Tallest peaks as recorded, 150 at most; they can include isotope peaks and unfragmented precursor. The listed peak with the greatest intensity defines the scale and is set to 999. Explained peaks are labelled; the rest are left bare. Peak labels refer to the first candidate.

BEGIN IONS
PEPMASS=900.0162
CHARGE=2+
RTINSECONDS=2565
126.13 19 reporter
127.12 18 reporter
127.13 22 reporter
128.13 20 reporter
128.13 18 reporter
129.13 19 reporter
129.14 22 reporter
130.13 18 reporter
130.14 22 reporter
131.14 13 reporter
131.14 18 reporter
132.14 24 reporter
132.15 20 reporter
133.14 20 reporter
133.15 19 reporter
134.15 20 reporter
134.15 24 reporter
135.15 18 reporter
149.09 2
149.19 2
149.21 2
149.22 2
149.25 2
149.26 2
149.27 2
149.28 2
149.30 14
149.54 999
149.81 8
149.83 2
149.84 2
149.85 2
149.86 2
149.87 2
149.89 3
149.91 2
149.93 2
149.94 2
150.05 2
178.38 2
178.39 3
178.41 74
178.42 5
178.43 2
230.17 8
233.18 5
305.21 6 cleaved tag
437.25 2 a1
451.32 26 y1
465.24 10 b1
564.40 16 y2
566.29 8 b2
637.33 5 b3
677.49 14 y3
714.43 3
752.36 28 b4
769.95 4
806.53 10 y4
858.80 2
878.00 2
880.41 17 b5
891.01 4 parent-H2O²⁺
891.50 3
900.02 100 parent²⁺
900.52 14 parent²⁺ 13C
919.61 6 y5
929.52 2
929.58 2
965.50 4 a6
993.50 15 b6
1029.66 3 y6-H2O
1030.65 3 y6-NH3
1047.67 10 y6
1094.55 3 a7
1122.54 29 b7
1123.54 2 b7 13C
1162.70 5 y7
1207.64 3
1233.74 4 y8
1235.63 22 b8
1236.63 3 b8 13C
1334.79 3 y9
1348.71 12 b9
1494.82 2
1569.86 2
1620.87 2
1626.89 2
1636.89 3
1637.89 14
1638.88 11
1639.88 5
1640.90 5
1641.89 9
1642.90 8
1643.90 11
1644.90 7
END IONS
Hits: {"(+304.21)-C(+57.02)TADQLEILK(+304.21)": 0.90}
PTMs: a TMTpro tag on the N-terminus, carbamidomethylation on C1 and a TMTpro tag on K10
Chemical formula: C66[13C]14H137N15[15N]4O24S
Calculated monoisotopic mass: 1798.0156 Da
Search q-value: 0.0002
Neutral mass: 1798.018 Da

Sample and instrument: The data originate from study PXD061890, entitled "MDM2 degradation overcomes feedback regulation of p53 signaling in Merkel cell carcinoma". Species sampled: Homo sapiens. The peptides come from proteins digested with trypsin. Mass spectrometer: Orbitrap Fusion Lumos. Fragmentation method: HCD.